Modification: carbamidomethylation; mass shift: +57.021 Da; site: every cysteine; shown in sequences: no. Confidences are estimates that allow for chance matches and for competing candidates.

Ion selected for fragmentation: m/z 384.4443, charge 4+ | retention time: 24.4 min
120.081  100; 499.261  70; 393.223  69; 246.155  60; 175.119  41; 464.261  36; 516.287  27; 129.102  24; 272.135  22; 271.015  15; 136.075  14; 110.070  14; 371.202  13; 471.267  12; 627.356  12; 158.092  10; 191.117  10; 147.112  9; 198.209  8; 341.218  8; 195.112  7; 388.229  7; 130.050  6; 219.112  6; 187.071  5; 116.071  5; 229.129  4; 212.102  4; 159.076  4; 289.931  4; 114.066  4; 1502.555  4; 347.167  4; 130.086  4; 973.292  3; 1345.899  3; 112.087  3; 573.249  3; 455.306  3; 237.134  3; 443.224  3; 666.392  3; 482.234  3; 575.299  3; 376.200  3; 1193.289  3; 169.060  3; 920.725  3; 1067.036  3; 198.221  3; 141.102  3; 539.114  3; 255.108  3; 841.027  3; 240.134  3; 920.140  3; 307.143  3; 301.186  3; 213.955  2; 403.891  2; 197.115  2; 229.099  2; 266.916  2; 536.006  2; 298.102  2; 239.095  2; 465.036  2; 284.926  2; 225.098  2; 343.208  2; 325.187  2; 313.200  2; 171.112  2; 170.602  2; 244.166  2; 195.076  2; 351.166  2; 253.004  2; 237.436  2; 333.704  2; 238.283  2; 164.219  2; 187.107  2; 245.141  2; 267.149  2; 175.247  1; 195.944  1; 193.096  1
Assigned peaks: {"175.119": "y1", "246.155": "y2", "393.223": "y3", "197.115": "y3 2+", "464.261": "y4", "272.135": "b2", "371.202": "b3", "499.261": "b4", "627.356": "b5", "443.224": "b7 2+", "158.092": "y1-NH3", "229.129": "y2-NH3", "376.200": "y3-NH3", "255.108": "b2-NH3", "482.234": "b4-NH3", "343.208": "a3", "471.267": "a4", "159.076": "int. EG-CO", "169.060": "int. EG-H2O", "187.071": "int. EG", "191.117": "int. AF-CO", "219.112": "int. AF", "112.087": "R-NH3 immonium", "120.081": "F immonium"}
Putative peptide: RDVQKEEGEAFAR
Probability correct: 99%
PTMs: none; Elemental formula: C64H103N21O23; Share of listed intensity explained: 65%; Bond coverage: 9 of 12; Organism: Schistosoma mansoni; Observed mass: 1533.748 Da; Stretches of unproven order: R1-D2, G8-E9

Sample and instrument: The sample is from Schistosoma mansoni. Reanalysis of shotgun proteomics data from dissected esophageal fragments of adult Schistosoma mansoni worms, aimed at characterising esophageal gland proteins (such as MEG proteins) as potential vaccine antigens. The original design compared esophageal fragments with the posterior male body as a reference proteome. Experimental condition: material: esophageal fragment of adult worm; time: adult, 45 days after mouse infection. Digestion: trypsin. Note that the instrument was Q Exactive HF.